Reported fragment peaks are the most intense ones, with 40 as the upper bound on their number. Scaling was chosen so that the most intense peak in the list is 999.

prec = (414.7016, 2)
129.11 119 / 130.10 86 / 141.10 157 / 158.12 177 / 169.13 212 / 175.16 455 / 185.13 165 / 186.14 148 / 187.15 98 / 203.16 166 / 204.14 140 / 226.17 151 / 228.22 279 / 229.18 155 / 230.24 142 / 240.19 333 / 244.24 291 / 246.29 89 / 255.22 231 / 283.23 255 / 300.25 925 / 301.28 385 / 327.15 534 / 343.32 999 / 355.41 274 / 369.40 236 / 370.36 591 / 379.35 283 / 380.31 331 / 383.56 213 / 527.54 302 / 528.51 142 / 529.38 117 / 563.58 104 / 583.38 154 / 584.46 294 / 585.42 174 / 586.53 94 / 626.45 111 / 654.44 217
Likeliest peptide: [+27.9949]-RDDPAAR
Probability correct: 85%
Mods: formylation on the N-terminus | Elemental formula: C32H53N13O13 | Monoisotopic mass: 827.3886 Da | Precursor error: +0.1 ppm | Bonds covered: 4 of 6 | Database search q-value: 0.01 | Source protein: KH domain-containing, RNA-binding, signal transduction-associated protein 1 (KHDRBS1, Q07666) | Protein positions: 4-10 | Species: Homo sapiens | Observed mass: 827.389 Da
Peak labels:
158.12 y1-NH3
175.16 y1
185.13 b1
228.22 y2-H2O
246.29 y2
283.23 b2-NH3
300.25 b2
583.38 b5
654.44 b6

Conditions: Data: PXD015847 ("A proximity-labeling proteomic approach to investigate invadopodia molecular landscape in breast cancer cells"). The sample was sourced from Homo sapiens. Sample details: strain: MDA-MB-231; material: cells; extract: avidin pulldown of biotinylated proteins. Digestion of the proteins employed trypsin. The mass spectrometer used for acquisition was LTQ Orbitrap Velos. Fragment masses are of low resolution, good to about 0.5 m/z.